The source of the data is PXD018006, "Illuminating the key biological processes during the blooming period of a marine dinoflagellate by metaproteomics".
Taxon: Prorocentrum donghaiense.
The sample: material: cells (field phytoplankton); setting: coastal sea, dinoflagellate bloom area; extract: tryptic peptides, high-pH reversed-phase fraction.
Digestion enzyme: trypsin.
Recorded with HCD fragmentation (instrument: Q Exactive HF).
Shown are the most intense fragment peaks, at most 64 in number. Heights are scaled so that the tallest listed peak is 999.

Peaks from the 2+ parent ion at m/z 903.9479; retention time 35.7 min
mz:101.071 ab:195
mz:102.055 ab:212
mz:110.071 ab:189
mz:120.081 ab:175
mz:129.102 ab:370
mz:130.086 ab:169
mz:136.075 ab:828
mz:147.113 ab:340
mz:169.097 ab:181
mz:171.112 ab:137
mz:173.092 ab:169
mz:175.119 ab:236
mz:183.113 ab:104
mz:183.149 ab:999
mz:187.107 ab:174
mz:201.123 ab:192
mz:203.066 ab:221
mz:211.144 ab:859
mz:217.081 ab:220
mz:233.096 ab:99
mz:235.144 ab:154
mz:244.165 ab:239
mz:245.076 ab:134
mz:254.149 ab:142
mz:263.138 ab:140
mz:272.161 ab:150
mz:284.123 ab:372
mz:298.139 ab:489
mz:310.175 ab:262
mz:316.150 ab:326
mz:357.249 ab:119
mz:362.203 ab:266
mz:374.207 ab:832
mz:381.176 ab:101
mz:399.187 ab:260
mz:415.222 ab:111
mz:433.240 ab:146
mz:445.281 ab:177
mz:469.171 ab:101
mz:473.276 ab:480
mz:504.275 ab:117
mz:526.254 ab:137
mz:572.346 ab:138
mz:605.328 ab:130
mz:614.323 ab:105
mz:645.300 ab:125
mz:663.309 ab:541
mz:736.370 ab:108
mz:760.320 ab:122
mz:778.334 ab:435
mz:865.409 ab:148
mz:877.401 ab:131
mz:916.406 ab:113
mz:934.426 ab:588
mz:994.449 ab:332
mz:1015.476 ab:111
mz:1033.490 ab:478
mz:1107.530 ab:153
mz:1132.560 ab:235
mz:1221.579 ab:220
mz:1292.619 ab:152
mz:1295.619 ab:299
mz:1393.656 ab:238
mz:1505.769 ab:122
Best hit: DSVPIYVVGVN[Deamidated]HSEYK
Reliability: 0.99
Other candidates: none
Formula: C82H123N19O27
Theoretical neutral mass: 1805.8836 Da
Share of listed intensity explained: 50%
Backbone bonds with an ion: 13 of 15
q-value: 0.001
Observed mass: 1805.881 Da
Order not fixed by the main ion series: D1-S2, S13-E14
Assignments: internal PIY at 374.207, imm(Y) at 136.075, y8 at 934.426, y5 at 663.309, internal VPIY at 473.276, y9 at 1033.490, y6 at 778.334, b3-H2O at 284.123, y1-H2O at 129.102, y1 at 147.113, y11 at 1295.619, y2 at 310.175, b4 at 399.187, y10 at 1132.560, b2 at 203.066, imm(E) at 102.055, imm(H) at 110.071, y1-NH3 at 130.086, internal PIYVV at 572.346, y4 at 526.254, y7 at 877.401, y5-H2O at 645.300, y13 at 1505.769, y6-H2O at 760.320, y8-H2O at 916.406, y9-H2O at 1015.476, b4-H2O at 381.176